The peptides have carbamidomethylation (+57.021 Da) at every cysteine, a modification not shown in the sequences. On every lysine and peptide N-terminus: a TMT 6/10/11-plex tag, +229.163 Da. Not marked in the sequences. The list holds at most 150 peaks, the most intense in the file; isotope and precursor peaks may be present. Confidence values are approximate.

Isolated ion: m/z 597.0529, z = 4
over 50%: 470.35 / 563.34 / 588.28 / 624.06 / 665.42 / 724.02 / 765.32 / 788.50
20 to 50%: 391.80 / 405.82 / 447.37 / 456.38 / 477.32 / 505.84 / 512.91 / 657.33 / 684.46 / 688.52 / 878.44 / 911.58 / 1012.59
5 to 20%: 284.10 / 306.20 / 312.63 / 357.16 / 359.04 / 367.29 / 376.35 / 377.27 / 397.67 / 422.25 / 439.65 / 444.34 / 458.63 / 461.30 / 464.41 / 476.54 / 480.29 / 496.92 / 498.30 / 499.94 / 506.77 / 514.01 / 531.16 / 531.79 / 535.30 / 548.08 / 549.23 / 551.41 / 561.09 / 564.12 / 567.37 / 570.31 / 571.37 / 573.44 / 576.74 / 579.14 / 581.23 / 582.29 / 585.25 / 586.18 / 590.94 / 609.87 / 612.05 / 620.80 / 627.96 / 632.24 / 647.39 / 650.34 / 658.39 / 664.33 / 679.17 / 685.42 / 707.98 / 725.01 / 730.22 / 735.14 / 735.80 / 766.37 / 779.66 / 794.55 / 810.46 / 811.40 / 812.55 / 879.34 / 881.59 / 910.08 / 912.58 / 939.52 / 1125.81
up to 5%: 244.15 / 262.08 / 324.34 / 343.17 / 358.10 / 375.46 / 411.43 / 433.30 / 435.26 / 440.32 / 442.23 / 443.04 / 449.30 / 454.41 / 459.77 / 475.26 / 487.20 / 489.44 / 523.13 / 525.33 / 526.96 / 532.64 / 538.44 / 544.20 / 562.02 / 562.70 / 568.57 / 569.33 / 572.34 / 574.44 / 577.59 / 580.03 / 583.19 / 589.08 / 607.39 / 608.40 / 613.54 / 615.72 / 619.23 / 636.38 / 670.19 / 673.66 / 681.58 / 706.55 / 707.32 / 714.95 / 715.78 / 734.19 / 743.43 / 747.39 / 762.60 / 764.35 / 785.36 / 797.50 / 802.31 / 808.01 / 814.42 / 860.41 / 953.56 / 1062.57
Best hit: HLSGWEAETFALEHLEMR
Probability correct: 99%
Modified residues: only the fixed ones
Elemental formula: C104[13C]4H162N27[15N]O31S
Error: +1.6 ppm
Intensity explained: 34%
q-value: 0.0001
Stretches of unproven order: E13-L15, M17-R18
Marked peaks: 306.20 is y(2), 435.26 is y(3), 814.42 is y(6), 464.41 is y(7) 2+, 499.94 is y(8) 2+, 573.44 is y(9) 2+, 624.06 is y(10) 2+, 688.52 is y(11) 2+, 724.02 is y(12) 2+, 788.50 is y(13) 2+, 588.28 is y(14) 3+, 910.08 is y(15) 2+, 367.29 is b(1), 480.29 is b(2), 567.37 is b(3), 810.46 is b(5), 405.82 is b(5) 2+, 939.52 is b(6), 470.35 is b(6) 2+, 505.84 is b(7) 2+, 570.31 is b(8) 2+, 612.05 is b(9)-H2O 2+, 811.40 is b(5) M+1

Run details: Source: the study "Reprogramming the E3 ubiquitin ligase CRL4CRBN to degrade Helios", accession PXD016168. Source species: Homo sapiens. Recorded for this sample: run type: fraction series; strain: Jurkat; material: cells; health: T-cell acute lymphoblastic leukemia cell line; time: 4 hours; tmt channels: vehicle (DMSO) x3, ALV1 1 µM, ALV2 1 µM; fraction: 8. The protein sample was treated with trypsin for digestion. The measurements used Orbitrap Fusion Lumos as the mass spectrometer and CID for fragmentation. Fragments were measured at unit resolution, so match them within 0.5 m/z.